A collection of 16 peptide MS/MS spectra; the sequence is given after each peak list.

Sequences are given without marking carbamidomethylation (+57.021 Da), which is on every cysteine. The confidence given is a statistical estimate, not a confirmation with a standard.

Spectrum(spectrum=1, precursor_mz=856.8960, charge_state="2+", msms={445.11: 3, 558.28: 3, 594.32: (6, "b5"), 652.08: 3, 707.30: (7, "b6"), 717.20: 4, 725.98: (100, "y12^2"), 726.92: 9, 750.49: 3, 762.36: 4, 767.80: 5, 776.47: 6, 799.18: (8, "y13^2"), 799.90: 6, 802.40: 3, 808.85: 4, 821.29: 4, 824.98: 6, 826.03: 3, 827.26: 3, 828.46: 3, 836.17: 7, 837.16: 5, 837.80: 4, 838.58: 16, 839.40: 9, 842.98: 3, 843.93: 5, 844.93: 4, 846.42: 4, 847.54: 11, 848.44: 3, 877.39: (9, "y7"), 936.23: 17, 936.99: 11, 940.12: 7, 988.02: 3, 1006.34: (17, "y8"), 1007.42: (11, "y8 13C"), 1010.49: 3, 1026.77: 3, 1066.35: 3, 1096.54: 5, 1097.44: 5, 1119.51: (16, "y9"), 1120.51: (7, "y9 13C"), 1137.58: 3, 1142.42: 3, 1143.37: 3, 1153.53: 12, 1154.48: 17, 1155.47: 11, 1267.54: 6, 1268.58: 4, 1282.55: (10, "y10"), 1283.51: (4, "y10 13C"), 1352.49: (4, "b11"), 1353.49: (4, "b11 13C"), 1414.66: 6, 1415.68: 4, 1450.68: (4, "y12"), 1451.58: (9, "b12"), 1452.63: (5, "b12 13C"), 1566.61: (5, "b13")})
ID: DFPAYIECQDLVDK 0.99
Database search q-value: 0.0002
Protein's organism: Ceratopteris richardii

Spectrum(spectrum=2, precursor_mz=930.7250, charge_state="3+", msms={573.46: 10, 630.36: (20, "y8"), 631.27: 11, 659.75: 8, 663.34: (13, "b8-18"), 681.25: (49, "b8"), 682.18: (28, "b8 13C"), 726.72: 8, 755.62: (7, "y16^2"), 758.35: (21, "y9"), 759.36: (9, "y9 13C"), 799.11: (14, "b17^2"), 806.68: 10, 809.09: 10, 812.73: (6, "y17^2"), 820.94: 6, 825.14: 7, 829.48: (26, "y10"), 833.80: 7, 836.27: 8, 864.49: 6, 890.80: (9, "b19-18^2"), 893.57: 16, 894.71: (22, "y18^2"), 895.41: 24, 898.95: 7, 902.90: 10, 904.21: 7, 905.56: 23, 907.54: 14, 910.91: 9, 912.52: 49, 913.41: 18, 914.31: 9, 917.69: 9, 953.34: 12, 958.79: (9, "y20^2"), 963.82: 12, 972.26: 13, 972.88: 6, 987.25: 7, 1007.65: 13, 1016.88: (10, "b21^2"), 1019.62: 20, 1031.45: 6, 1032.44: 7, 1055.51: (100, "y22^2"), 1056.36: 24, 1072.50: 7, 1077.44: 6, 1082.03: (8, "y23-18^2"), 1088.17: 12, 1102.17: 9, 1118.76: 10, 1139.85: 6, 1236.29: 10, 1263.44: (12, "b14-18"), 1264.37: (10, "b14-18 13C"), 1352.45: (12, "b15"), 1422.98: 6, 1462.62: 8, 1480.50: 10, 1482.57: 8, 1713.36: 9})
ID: M[+15.9949]YGGGAGAPPGAYDADEDSYAQGGGSAGPK 0.90
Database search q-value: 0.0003
Protein's organism: Ceratopteris richardii

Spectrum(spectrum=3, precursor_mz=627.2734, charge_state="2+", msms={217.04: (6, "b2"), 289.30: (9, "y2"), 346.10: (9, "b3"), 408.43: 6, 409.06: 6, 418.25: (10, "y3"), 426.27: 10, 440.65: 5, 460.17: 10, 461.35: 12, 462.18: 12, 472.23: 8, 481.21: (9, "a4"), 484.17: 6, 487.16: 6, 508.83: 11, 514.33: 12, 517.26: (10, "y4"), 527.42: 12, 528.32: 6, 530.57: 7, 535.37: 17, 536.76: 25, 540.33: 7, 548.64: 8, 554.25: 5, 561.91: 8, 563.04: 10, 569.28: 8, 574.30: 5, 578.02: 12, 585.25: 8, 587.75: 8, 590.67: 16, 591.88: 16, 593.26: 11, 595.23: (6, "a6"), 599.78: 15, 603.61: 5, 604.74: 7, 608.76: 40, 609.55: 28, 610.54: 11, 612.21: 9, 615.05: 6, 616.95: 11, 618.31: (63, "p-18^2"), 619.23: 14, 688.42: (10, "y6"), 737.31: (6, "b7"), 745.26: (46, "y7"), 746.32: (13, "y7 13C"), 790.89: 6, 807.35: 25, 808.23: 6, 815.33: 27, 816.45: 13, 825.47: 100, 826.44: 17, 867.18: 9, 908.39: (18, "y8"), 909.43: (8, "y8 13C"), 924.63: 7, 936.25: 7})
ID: TDEYGGNVENR 0.99
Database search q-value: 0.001
Protein's organism: Ceratopteris richardii

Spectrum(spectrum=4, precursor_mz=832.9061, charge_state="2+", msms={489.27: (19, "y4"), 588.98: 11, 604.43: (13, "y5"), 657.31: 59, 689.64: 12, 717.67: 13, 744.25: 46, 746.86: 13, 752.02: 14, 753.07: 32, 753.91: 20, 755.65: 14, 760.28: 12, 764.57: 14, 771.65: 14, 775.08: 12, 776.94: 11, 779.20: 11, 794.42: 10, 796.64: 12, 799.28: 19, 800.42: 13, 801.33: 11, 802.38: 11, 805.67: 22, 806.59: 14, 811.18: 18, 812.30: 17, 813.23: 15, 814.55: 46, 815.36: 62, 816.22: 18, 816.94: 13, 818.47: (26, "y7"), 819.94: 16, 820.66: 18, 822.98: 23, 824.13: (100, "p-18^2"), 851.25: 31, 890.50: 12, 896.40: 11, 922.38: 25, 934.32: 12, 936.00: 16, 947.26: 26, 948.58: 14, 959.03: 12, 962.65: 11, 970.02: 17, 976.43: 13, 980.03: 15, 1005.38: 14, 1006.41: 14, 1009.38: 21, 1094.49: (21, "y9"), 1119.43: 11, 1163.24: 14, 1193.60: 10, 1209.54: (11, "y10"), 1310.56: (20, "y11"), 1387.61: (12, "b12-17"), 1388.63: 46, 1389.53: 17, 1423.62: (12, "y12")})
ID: QLLTDFEDVDEVNK 0.99
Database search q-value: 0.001
Protein's organism: Ceratopteris richardii

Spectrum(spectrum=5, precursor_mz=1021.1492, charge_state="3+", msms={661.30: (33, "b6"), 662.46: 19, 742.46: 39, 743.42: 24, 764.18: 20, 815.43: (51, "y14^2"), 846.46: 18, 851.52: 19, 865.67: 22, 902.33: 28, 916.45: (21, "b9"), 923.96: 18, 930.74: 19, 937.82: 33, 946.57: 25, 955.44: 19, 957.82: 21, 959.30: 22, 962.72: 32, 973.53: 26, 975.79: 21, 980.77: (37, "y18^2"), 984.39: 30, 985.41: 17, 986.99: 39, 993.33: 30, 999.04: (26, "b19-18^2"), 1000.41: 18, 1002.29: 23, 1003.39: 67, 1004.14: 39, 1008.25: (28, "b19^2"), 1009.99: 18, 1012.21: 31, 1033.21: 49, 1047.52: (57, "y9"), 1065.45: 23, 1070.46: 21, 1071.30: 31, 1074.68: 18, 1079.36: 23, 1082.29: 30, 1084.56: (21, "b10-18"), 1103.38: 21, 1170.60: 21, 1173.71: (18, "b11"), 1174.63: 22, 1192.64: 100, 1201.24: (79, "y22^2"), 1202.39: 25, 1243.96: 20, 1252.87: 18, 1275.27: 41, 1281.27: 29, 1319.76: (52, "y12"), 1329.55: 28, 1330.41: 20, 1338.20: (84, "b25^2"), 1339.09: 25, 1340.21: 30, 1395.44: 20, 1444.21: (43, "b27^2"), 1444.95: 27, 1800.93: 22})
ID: SPTDLFPASWATGTYFGSQCSDQGLLVR 0.90
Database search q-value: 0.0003
Protein's organism: Ceratopteris richardii

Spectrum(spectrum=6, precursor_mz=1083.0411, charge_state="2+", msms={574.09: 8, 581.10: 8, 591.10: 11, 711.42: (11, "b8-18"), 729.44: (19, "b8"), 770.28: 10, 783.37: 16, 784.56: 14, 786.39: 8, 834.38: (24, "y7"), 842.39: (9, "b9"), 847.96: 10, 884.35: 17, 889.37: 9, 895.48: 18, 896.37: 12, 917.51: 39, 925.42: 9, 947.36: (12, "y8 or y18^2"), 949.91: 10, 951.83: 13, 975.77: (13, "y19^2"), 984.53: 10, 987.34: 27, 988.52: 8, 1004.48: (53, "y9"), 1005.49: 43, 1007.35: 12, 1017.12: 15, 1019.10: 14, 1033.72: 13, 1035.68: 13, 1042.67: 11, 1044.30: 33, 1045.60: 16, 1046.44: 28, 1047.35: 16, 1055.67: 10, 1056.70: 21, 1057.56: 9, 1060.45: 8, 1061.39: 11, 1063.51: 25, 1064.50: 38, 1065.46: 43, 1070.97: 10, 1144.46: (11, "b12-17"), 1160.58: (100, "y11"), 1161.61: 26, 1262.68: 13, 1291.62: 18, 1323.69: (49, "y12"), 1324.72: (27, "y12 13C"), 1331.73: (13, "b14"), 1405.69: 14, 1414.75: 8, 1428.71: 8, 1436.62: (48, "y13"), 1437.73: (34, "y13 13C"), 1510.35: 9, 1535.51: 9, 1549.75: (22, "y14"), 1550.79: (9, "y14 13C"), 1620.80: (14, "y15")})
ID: SQGGSQAILYGVGLSDEDLQK 0.90
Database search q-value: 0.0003
Protein's organism: Ceratopteris richardii

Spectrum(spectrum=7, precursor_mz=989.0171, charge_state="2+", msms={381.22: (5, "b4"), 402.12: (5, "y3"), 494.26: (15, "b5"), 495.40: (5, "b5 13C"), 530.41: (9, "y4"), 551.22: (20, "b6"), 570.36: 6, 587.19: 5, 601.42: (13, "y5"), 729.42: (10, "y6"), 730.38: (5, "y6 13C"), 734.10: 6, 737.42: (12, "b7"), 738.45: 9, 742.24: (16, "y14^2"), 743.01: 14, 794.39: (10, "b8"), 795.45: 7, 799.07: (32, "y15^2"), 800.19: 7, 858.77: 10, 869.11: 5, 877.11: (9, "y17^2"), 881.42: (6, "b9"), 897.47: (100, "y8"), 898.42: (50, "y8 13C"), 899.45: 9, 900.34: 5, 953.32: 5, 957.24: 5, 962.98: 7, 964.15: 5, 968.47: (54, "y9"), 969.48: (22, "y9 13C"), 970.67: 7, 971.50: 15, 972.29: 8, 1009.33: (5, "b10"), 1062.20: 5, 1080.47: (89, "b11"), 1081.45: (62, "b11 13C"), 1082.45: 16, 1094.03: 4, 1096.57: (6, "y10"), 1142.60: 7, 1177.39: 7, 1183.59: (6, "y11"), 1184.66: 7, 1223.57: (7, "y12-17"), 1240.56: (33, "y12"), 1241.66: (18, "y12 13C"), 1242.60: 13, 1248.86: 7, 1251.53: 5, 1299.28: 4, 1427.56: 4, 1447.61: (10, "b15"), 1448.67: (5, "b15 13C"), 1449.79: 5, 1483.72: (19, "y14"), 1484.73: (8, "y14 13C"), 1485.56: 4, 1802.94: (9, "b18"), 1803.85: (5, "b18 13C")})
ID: [-17.0265]-QIGVIGWGSQAPAQAQNLR 0.99
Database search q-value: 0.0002

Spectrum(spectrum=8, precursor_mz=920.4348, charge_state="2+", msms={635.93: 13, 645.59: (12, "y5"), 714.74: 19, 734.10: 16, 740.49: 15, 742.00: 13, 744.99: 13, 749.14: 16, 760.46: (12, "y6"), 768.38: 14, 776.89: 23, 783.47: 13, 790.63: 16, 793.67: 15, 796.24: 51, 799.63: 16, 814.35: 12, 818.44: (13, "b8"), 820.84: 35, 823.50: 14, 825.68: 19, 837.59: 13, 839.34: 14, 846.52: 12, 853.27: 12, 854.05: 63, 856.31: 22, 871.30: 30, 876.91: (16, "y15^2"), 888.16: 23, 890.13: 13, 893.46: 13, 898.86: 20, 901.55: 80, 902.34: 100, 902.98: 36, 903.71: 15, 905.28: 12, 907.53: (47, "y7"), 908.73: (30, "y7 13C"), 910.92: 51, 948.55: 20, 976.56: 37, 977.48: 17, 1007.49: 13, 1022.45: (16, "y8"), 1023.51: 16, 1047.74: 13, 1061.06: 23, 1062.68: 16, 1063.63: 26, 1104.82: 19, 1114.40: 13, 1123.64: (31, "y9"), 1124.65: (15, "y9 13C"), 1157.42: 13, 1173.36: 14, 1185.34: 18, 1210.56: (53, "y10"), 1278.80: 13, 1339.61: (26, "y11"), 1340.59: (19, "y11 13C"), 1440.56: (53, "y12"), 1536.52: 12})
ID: SAQITESTDFDDLLER 0.99
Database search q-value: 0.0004
Protein's organism: Ceratopteris richardii

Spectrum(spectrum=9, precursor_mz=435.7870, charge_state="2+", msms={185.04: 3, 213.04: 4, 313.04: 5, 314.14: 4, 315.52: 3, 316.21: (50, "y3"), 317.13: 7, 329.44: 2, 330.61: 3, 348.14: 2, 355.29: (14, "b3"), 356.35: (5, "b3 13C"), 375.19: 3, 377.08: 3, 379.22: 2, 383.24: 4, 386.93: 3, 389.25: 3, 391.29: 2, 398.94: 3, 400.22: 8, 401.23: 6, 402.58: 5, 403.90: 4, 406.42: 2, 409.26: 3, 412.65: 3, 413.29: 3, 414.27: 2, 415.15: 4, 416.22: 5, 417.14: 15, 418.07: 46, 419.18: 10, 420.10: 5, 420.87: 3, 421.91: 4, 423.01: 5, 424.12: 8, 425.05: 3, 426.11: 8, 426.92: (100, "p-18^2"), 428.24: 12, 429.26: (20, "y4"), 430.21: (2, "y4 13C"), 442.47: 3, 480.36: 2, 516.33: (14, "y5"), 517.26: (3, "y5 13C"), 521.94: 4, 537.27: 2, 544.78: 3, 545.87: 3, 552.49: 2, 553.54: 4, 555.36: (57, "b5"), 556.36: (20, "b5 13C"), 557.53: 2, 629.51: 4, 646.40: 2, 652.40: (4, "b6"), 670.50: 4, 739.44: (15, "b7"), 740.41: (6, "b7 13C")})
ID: KLLSLPSL 0.99
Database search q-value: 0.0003
Protein's organism: Ceratopteris richardii

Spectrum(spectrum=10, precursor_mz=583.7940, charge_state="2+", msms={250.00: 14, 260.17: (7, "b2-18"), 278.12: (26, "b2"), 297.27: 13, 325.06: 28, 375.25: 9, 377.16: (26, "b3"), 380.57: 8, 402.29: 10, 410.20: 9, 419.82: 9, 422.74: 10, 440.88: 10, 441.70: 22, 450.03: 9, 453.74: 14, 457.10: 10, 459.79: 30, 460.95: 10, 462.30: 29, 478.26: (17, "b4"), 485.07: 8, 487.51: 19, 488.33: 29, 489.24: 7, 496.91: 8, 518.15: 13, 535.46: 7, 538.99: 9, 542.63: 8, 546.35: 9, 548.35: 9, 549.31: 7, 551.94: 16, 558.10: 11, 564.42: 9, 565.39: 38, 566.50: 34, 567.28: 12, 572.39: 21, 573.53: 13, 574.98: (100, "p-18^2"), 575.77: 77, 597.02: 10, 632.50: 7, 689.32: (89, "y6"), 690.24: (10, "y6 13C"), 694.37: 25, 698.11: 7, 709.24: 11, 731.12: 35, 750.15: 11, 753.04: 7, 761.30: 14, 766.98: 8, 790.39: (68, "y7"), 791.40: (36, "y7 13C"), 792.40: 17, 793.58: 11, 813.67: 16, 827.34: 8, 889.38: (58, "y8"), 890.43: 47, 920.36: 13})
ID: NYVTGNTIER 0.99
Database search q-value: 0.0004
Protein's organism: Ceratopteris richardii

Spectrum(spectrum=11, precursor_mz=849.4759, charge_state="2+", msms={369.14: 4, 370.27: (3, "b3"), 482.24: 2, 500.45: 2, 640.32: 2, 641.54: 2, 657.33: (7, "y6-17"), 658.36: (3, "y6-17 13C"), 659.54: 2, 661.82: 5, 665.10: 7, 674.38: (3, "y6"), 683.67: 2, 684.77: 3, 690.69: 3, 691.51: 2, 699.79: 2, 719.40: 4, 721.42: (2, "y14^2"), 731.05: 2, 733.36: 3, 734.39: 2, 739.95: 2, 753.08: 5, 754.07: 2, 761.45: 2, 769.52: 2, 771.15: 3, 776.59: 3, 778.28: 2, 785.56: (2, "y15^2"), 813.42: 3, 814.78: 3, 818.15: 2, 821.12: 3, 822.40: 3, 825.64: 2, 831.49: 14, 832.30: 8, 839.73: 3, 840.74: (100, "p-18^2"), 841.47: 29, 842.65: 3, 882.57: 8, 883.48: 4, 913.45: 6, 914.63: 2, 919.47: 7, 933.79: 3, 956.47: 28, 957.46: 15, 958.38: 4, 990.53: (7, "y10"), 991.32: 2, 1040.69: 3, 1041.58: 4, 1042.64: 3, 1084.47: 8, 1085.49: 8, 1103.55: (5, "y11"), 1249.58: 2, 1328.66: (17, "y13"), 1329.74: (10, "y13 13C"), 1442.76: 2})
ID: QKLPQLAGTSIEGVEK 0.99
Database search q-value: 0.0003
Protein's organism: Ceratopteris richardii

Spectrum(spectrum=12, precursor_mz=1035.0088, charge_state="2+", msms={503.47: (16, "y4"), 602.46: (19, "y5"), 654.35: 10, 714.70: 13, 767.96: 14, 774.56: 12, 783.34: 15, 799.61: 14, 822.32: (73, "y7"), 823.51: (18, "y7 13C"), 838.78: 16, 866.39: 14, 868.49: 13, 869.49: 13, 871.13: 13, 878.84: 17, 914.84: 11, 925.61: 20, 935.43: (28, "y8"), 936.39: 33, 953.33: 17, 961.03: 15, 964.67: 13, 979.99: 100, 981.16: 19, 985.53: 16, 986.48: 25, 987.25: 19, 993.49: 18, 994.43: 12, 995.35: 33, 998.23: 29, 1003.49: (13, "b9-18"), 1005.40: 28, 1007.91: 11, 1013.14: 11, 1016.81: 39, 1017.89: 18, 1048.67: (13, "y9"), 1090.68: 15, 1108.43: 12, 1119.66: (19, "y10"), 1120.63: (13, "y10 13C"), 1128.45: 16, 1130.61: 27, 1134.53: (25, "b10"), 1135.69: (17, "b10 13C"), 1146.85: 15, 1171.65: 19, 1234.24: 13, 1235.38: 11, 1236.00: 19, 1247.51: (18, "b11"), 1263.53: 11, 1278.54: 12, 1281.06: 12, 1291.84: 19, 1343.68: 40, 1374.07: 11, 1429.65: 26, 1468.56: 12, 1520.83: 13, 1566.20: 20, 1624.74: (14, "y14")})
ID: LEDSNFEDALIGYVDLQK 0.90
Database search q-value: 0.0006
Protein's organism: Ceratopteris richardii

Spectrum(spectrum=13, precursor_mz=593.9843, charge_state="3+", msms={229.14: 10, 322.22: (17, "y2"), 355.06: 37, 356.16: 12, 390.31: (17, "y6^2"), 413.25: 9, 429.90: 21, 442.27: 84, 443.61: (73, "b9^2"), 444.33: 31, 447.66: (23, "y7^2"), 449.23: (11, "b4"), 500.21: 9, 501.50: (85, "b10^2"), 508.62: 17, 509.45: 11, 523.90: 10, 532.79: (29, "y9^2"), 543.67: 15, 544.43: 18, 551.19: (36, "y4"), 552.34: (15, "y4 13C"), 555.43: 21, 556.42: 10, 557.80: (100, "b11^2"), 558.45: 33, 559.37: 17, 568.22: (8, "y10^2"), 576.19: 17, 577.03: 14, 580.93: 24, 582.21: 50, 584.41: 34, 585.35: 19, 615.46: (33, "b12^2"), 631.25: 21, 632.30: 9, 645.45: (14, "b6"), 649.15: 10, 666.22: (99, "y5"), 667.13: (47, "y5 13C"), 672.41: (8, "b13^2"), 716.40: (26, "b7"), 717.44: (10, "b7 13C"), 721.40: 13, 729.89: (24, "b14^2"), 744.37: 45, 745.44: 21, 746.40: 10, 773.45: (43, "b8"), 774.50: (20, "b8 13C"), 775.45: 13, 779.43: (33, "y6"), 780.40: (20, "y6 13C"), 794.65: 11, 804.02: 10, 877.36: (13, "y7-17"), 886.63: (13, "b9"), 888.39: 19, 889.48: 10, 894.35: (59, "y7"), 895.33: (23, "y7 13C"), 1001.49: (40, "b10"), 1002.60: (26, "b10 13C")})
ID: VVHIPVAGLDLDNDFR 0.99
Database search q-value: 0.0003
Protein's organism: Ceratopteris richardii

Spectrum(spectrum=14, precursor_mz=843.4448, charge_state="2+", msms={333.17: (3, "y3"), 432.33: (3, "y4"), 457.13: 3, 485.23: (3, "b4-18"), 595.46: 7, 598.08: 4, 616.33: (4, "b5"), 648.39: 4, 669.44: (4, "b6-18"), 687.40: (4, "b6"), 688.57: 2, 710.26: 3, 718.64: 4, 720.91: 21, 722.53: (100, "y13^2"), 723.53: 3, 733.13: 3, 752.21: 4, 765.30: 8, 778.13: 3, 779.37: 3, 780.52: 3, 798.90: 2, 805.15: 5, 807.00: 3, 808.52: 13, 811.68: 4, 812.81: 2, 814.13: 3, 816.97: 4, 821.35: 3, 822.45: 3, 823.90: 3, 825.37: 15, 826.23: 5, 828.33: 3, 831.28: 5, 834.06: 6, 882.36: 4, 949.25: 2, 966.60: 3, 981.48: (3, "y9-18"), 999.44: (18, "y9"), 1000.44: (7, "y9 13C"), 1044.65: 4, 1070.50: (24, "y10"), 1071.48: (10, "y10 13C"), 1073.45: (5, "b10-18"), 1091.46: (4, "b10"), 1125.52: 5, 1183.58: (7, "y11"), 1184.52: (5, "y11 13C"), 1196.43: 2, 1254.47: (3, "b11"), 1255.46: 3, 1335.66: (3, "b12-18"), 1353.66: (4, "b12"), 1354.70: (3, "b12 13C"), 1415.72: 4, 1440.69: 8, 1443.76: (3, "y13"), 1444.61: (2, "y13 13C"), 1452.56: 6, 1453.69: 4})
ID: ELPYIASM[+15.9949]GIYVVSK 0.99
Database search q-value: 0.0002

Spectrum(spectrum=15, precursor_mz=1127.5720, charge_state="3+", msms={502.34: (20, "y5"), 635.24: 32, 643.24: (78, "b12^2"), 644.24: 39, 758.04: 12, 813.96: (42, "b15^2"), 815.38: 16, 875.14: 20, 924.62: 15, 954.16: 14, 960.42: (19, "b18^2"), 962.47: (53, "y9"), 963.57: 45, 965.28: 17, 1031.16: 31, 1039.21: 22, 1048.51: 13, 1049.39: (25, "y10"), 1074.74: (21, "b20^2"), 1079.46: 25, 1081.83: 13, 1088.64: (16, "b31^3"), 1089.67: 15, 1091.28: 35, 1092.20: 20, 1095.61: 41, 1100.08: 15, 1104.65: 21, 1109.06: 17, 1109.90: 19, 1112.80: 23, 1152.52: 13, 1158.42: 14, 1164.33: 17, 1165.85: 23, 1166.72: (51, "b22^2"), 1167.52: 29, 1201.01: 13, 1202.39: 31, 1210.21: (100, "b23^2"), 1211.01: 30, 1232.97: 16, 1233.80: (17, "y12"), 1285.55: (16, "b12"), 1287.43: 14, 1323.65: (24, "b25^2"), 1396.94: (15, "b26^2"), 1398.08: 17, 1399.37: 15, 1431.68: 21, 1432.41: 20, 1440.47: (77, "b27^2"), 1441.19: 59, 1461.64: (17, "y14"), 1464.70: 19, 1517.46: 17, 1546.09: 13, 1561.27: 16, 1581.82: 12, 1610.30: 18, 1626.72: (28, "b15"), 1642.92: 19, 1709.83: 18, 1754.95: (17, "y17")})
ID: HGKPYVGFANLTPEDPPVDLIASPEFSPLSSV 0.90
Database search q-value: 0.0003
Protein's organism: Ceratopteris richardii

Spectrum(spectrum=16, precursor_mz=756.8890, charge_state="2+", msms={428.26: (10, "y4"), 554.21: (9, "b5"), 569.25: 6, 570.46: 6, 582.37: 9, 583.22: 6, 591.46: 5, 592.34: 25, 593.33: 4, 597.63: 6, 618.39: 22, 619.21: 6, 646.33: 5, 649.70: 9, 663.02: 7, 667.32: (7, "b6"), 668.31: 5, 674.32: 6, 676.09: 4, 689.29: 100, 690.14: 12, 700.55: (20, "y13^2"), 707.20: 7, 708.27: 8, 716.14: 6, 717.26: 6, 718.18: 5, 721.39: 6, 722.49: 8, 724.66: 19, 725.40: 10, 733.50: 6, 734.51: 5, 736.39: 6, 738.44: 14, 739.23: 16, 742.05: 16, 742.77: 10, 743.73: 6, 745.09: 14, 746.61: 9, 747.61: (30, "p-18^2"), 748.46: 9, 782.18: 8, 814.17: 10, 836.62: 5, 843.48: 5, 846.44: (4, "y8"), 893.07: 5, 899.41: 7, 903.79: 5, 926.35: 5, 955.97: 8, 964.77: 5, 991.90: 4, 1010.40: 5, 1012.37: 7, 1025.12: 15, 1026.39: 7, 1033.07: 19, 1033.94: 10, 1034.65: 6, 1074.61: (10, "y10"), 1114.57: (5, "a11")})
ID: LPEVDLEM[+15.9949]AAGPVR 0.90
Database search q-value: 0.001
Protein's organism: Ceratopteris richardii

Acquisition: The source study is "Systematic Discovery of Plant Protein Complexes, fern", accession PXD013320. Sample species: Ceratopteris richardii. Proteins were cut into peptides with trypsin. Run on Orbitrap Fusion. Fragment tolerance: 0.5 m/z.